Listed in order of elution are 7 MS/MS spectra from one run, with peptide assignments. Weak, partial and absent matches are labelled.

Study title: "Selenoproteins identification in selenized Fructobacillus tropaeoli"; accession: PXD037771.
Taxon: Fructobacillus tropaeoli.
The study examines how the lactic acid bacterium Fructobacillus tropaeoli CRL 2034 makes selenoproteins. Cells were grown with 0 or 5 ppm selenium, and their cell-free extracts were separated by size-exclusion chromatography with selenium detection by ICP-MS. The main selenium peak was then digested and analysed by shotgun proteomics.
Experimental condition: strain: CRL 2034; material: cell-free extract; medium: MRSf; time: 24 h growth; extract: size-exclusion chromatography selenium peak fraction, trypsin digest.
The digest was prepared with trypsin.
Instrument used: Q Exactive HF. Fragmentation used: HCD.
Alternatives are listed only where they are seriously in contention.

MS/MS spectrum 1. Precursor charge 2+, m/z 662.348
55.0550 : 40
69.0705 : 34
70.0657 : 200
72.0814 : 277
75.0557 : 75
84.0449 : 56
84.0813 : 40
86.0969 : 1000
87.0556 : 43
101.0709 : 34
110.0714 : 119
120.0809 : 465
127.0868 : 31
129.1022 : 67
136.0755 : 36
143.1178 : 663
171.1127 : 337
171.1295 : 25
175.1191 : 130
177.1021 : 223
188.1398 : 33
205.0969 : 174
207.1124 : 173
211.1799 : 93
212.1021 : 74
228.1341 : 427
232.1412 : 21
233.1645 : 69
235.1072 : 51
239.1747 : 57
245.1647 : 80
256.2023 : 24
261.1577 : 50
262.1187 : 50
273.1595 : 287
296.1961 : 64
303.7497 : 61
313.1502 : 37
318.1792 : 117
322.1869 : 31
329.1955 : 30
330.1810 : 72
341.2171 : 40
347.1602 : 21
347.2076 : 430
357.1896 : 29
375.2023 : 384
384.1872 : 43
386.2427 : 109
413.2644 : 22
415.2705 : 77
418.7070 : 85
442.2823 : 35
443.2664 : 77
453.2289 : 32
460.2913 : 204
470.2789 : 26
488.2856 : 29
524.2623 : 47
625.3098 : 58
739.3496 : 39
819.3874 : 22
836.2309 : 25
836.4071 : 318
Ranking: {"GIGFLPNTAMFR": "99%"}
PTMs: none
Marked peaks: 175.1191 y1, 322.1869 y2, 453.2289 y3, 524.2623 y4, 625.3098 y5, 739.3496 y6, 836.4071 y7, 418.7070 y7^2, 171.1127 b2, 228.1341 b3, 375.2023 b4, 488.2856 b5, 819.3874 y7-17, 357.1896 b4-18, 470.2789 b5-18, 143.1178 a2, 347.2076 a4, 460.2913 a5, 177.1021 int(GF-28), 205.0969 int(GF), 212.1021 int(PN), 233.1645 int(FL-28), 261.1577 int(FL), 313.1502 int(PNT), 318.1792 int(IGF), 384.1872 int(PNTA), 70.0657 imm. P, 86.0969 imm. L/I, 87.0556 imm. N, 120.0809 imm. F

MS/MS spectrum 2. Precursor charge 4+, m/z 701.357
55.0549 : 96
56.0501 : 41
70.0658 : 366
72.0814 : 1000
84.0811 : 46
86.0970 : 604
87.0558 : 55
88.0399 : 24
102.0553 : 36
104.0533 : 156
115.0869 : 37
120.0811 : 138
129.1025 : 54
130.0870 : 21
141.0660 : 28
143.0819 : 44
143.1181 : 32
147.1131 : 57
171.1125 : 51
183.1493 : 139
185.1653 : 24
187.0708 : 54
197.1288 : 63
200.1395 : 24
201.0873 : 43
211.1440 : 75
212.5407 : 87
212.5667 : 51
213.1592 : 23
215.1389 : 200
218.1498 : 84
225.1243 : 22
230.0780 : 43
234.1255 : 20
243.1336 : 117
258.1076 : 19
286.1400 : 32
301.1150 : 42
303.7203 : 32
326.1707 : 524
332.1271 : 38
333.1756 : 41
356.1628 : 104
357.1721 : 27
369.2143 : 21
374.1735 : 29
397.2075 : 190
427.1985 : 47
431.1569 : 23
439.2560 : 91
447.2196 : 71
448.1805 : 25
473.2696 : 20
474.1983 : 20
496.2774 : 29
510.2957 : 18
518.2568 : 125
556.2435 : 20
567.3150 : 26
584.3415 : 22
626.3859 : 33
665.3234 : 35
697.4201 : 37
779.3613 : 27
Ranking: {"ELMAEAGDKLVLPIDAVAADNFANDAK selected as M+1": "90%"}
PTMs: none; Protein match: Phosphoglycerate kinase (pgk, A0A3F3H4C0)
Marked peaks: 147.1131 y1, 218.1498 y2, 333.1756 y3, 447.2196 y4, 518.2568 y5, 665.3234 y6, 779.3613 y7, 243.1336 b2, 374.1735 b3, 129.1025 y1-18, 130.0870 y1-17, 200.1395 y2-18, 225.1243 b2-18, 356.1628 b3-18, 427.1985 b4-18, 556.2435 b5-18, 102.0553 a1, 215.1389 a2, 115.0869 int(AA-28), 143.0819 int(AA), 143.1181 int(AV-28), 171.1125 int(AV), 183.1493 int(LP-28), 185.1653 int(LV-28), 187.0708 int(DA), 201.0873 int(AE), 211.1440 int(LP), 213.1592 int(LV), 230.0780 int(DN), 258.1076 int(EAG), 286.1400 int(DAV), 301.1150 int(ADN), 326.1707 int(PID), 332.1271 int(MAE), 397.2075 int(PIDA), 439.2560 int(LPID), 448.1805 int(ADNF), 496.2774 int(PIDAV), 567.3150 int(PIDAVA), 70.0658 imm. P, 72.0814 imm. V, 84.0811 imm. K-17, 86.0970 imm. L/I, 87.0558 imm. N, 88.0399 imm. D, 104.0533 imm. M, 120.0811 imm. F

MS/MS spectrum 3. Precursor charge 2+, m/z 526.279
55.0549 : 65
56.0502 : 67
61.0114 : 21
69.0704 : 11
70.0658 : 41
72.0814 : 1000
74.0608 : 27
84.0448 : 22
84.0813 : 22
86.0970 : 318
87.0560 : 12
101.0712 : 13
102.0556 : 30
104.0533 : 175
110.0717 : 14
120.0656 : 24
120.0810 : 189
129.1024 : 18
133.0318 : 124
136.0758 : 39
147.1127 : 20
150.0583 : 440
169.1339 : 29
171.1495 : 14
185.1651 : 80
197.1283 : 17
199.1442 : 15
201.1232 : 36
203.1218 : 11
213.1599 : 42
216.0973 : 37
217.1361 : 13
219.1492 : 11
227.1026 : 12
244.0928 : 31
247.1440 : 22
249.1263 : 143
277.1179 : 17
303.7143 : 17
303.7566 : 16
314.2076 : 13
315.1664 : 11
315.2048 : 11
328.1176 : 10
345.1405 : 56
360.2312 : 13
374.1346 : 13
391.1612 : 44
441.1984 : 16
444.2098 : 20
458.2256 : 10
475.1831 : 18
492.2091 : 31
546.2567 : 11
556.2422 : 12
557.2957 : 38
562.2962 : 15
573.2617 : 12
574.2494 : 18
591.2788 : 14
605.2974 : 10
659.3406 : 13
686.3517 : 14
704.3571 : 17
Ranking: {"LVTNEFVVM": "98%"}
PTMs: none; Protein match: CNT family concentrative nucleoside transporter (FTRO_0041550, A0A3F3HG70)
Marked peaks: 150.0583 y1, 249.1263 y2, 213.1599 b2, 314.2076 b3, 557.2957 b5, 704.3571 b6, 686.3517 b6-18, 185.1651 a2, 171.1495 int(VV-28), 199.1442 int(VV), 201.1232 int(VT), 216.0973 int(TN), 219.1492 int(FV-28), 244.0928 int(NE), 247.1440 int(FV), 277.1179 int(EF), 315.1664 int(VTN), 345.1405 int(TNE), 391.1612 int(NEF), 444.2098 int(VTNE), 492.2091 int(TNEF), 72.0814 imm. V, 74.0608 imm. T, 84.0448 imm. E-18, 86.0970 imm. L/I, 87.0560 imm. N, 102.0556 imm. E, 104.0533 imm. M, 120.0810 imm. F

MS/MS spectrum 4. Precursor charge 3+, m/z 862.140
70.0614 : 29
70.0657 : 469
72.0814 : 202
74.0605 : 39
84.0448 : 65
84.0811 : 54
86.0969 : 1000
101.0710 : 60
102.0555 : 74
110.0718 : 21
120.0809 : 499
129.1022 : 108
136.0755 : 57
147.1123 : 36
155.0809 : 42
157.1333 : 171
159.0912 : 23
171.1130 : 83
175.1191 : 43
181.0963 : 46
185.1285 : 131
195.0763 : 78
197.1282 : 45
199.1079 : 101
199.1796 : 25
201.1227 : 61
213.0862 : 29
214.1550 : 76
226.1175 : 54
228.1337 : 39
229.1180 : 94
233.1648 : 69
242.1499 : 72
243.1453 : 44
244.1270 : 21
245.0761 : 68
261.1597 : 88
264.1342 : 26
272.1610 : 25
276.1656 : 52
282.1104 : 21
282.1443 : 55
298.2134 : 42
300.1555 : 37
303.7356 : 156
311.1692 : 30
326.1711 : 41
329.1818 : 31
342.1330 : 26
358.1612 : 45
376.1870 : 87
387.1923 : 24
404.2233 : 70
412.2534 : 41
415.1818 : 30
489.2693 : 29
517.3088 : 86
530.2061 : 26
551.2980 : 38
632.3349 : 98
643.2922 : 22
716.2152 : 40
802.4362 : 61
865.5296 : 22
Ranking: {"ALLNKPDILFLDEPTTGLDIQTR selected as M+1": "99%"}
PTMs: none
Marked peaks: 175.1191 y1, 276.1656 y2, 404.2233 y3, 517.3088 y4, 632.3349 y5, 802.4362 y7, 551.2980 y10^2, 185.1285 b2, 298.2134 b3, 412.2534 b4, 387.1923 y3-17, 157.1333 a2, 171.1130 int(GL), 181.0963 int(PT-18), 199.1079 int(PT), 201.1227 int(DI-28), 213.0862 int(PD), 214.1550 int(IQ-28), 228.1337 int(LN), 229.1180 int(DI), 233.1648 int(LF-28), 242.1499 int(IQ), 243.1453 int(NK), 245.0761 int(DE), 261.1597 int(LF), 272.1610 int(TGL), 282.1443 int(PTT-18), 300.1555 int(PTT), 326.1711 int(PDI), 358.1612 int(LDE), 376.1870 int(FLD), 489.2693 int(DILF), 70.0657 imm. P, 74.0605 imm. T, 84.0448 imm. E-18, 84.0811 imm. K-17, 86.0969 imm. L/I, 101.0710 imm. Q, 102.0555 imm. E, 120.0809 imm. F

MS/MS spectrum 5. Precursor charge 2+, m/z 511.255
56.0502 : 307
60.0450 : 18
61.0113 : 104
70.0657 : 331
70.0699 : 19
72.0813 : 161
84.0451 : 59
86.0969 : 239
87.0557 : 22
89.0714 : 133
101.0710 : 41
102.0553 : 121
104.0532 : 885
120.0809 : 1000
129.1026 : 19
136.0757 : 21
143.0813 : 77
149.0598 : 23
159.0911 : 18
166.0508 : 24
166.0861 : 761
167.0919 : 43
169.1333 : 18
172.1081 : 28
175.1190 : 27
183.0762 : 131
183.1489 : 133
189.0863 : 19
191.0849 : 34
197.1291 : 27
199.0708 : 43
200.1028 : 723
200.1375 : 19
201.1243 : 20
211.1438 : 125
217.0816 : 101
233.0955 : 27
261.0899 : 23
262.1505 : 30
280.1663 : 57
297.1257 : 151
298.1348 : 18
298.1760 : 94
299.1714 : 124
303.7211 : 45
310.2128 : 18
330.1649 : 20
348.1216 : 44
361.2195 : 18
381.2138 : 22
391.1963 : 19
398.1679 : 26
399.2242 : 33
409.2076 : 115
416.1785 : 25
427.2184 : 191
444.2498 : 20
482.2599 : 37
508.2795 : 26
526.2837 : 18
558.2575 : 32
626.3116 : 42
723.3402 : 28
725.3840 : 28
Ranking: {"AQVPLSEMF": "90%"}
PTMs: none; Protein match: Elongation factor G (fusA, A0A3F3HA15)
Marked peaks: 166.0861 y1, 297.1257 y2, 723.3402 y6, 200.1028 b2, 299.1714 b3, 725.3840 b7, 183.0762 b2-17, 172.1081 a2, 169.1333 int(VP-28), 183.1489 int(PL-28), 189.0863 int(SE-28), 197.1291 int(VP), 199.0708 int(SE-18), 201.1243 int(LS), 211.1438 int(PL), 217.0816 int(SE), 233.0955 int(EM-28), 261.0899 int(EM), 280.1663 int(PLS-18), 298.1760 int(PLS), 310.2128 int(VPL), 330.1649 int(LSE), 348.1216 int(SEM), 427.2184 int(PLSE), 558.2575 int(PLSEM), 60.0450 imm. S, 70.0657 imm. P, 72.0813 imm. V, 84.0451 imm. E-18, 86.0969 imm. L/I, 101.0710 imm. Q, 102.0553 imm. E, 104.0532 imm. M, 120.0809 imm. F

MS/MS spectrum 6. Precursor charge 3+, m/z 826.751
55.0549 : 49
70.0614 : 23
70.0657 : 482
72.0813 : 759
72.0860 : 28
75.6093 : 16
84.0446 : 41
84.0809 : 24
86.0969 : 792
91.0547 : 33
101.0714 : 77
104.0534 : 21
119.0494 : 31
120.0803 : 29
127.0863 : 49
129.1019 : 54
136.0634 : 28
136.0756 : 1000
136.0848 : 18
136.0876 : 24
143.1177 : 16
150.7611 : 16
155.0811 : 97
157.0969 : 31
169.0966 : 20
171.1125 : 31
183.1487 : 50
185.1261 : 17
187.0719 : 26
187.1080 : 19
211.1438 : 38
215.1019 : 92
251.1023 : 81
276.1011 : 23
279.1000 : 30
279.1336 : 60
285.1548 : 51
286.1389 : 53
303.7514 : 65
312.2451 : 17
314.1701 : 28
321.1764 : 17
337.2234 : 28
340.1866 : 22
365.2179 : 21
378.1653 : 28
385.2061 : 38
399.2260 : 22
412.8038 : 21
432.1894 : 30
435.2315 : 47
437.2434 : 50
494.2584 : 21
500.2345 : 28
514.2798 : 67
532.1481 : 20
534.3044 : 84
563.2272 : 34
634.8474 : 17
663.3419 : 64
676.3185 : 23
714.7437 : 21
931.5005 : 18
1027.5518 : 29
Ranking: {"GVQM[Oxidation]MLDAVVDYLPGPLEVRPY": "80%"}
Marked peaks: 279.1336 y2, 435.2315 y3, 534.3044 y4, 663.3419 y5, 437.2434 y7^2, 1027.5518 y9, 514.2798 y9^2, 157.0969 b2, 285.1548 b3, 432.1894 b4, 563.2272 b5, 676.3185 b6, 129.1019 a2, 127.0863 int(PG-28), 143.1177 int(AV-28), 155.0811 int(PG), 171.1125 int(AV), 183.1487 int(LP-28), 187.0719 int(DA), 187.1080 int(VD-28), 211.1438 int(LP), 215.1019 int(VD), 276.1011 int(QM[Oxidation]), 286.1389 int(DAV), 314.1701 int(VVD), 340.1866 int(PLE), 365.2179 int(LPGP), 378.1653 int(VDY), 385.2061 int(DAVV), 494.2584 int(PGPLE), 70.0657 imm. P, 72.0813 imm. V, 84.0446 imm. E-18, 86.0969 imm. L/I, 101.0714 imm. Q, 104.0534 imm. M, 136.0756 imm. Y

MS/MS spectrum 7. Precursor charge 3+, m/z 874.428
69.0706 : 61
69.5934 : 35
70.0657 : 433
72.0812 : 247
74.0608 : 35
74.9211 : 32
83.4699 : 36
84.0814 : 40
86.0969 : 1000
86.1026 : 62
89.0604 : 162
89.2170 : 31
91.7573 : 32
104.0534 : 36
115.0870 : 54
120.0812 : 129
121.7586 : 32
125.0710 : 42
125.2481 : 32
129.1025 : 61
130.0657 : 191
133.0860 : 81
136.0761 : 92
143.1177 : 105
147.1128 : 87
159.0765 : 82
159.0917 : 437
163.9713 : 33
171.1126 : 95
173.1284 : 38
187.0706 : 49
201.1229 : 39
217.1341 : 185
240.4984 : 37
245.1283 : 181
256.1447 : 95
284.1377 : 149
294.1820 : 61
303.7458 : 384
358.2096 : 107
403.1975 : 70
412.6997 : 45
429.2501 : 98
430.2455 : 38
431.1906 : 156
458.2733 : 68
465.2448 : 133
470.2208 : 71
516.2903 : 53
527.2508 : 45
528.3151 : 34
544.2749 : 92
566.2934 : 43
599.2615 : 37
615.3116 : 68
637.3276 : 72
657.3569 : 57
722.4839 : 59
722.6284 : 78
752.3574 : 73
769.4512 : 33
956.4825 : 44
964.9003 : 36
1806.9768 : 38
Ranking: {"DAPFIAVEPWWGIADTVDATGNFK selected as M+1": "90%"}
PTMs: none; Protein match: Galactose mutarotase (FTRO_0020740, A0A3F3H1H6)
Marked peaks: 147.1128 y1, 74.0608 y1^2, 294.1820 y2, 465.2448 y4, 566.2934 y5, 637.3276 y6, 752.3574 y7, 187.0706 b2, 431.1906 b4, 544.2749 b5, 615.3116 b6, 129.1025 y1-18, 159.0765 a2, 403.1975 a4, 143.1177 int(AV-28), 171.1126 int(AV), 173.1284 int(TV-28), 201.1229 int(TV), 217.1341 int(PF-28), 245.1283 int(PF), 256.1447 int(PW-28), 284.1377 int(PW), 358.2096 int(PFI), 429.2501 int(APFI), 470.2208 int(PWW), 528.3151 int(PFIAV), 599.2615 int(EPWW), 657.3569 int(PFIAVE), 70.0657 imm. P, 72.0812 imm. V, 84.0814 imm. K-17, 86.0969 imm. L/I, 120.0812 imm. F, 159.0917 imm. W